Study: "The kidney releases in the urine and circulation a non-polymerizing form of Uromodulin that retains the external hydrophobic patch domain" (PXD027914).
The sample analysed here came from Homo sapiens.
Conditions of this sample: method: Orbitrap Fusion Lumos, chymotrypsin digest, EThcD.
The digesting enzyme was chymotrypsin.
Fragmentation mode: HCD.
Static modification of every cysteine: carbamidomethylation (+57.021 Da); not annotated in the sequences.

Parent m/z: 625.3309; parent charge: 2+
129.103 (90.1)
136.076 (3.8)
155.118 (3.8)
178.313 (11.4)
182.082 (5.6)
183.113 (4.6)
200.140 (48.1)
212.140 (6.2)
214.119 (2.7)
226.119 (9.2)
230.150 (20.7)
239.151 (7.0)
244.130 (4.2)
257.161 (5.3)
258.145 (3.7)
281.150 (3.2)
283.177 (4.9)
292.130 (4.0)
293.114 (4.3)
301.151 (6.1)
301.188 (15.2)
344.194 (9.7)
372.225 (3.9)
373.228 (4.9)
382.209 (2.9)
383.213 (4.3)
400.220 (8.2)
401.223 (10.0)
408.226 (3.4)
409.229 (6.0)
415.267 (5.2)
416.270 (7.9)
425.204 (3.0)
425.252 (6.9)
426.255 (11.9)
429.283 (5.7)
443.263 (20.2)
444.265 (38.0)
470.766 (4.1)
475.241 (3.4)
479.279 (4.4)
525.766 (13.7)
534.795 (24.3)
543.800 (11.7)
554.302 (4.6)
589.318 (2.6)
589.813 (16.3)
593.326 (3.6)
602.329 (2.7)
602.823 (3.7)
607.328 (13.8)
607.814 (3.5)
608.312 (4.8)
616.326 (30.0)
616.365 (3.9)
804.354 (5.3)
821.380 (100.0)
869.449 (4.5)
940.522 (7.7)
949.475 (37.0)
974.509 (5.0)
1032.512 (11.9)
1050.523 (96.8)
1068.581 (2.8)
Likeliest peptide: AKTKPREEQY
Chance of being right: 99%
Competing matches: none
Modified residues: none | Formula: C54H88N16O18 | Monoisotopic mass: 1248.6463 Da | Bond coverage: 6 of 9 | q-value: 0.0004 | Residues the ladder does not order: P5-E8
Identified fragments:
821.380,y6
1050.523,y8
200.140,b2
949.475,y7
616.326,prec-H2O++
534.795,b9++
230.150,internal KT
589.813,y9++
301.188,b3
525.766,y8++
1032.512,y8-H2O
940.522,b8
212.140,internal KT-H2O
429.283,b4
182.082,y1
804.354,y6-NH3
283.177,b3-H2O
183.113,b2-NH3
293.114,y2-NH3
470.766,b8++
292.130,y2-H2O
136.076,Y immonium
475.241,y7++
1068.581,b9